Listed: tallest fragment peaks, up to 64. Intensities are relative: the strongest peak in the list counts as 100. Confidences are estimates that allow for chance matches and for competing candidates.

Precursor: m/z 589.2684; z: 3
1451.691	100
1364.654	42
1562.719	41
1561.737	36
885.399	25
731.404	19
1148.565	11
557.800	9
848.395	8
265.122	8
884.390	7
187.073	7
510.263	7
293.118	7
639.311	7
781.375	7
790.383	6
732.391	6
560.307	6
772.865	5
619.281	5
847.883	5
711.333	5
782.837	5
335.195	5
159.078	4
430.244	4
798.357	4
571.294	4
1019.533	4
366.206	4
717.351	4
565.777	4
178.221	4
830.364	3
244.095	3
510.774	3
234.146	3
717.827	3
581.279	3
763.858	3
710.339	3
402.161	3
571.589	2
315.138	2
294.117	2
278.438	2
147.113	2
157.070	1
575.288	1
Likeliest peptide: ADQSSEEC[Carbamidomethyl]KPEAVTSK - near certain, 99%
Modified residues: carbamidomethylation on C8
Calculated monoisotopic mass: 1764.7836 Da
Cleavages seen: 12 of 15
Order not shown by the fragments: P10-V13
Interpreted peaks: y13 at 1451.691; y12 at 1364.654; y14-NH3 at 1562.719; y14-H2O at 1561.737; y7 at 731.404; y10 at 1148.565; b2 at 187.073; y9 2+ at 510.263; y11 2+ at 639.311; y14-H2O 2+ at 781.375; y14 2+ at 790.383; y15 2+ at 847.883; y3 at 335.195; a2 at 159.078; y8 2+ at 430.244; y9 at 1019.533; y7 2+ at 366.206; y13-H2O 2+ at 717.351; y10-H2O 2+ at 565.777; internal-DQ at 244.095; y2 at 234.146; y13-NH3 2+ at 717.827; b4 at 402.161; b3 at 315.138; y1 at 147.113

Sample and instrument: Organism: Drosophila melanogaster. Experimental condition: strain: S2 cells; material: nuclear extract; extract: immunoprecipitation eluate. The digest was prepared with trypsin. Instrument = Orbitrap Fusion Lumos.